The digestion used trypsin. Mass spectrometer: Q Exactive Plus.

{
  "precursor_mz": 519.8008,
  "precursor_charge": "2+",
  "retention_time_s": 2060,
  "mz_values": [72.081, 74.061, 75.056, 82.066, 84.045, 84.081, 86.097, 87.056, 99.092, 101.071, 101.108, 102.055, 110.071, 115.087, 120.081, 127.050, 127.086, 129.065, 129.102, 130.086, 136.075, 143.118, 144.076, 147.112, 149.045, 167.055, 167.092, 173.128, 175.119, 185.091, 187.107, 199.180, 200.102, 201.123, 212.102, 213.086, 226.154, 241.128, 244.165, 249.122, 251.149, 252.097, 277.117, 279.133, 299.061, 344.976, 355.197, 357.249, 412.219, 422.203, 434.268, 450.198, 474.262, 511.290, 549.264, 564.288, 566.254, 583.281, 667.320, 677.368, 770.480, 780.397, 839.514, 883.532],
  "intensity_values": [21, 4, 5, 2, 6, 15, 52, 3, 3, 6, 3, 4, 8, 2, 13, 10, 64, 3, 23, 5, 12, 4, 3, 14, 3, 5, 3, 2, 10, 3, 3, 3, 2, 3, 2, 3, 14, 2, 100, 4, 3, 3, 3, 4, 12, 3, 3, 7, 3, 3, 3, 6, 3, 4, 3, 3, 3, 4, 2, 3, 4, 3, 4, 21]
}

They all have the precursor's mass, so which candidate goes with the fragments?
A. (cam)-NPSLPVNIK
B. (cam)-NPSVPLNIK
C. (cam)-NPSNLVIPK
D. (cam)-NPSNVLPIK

Final answer: C, (cam)-NPSNLVIPK.

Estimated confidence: 90%
Explained peaks: 72.08 immonium V; 84.08 immonium K-NH3; 86.10 immonium L/I; 87.06 immonium N; 101.11 immonium K; 129.10 y1-H2O; 130.09 y1-NH3; 144.08 a1; 147.11 y1; 185.09 int(PS); 226.15 y2-H2O; 241.13 a2; 244.17 y2; 252.10 b2-NH3; 357.25 y3; 412.22 int(PSNL); 434.27 y8++; 511.29 prec-NH3++; 566.25 b5-NH3; 583.28 b5; 770.48 y7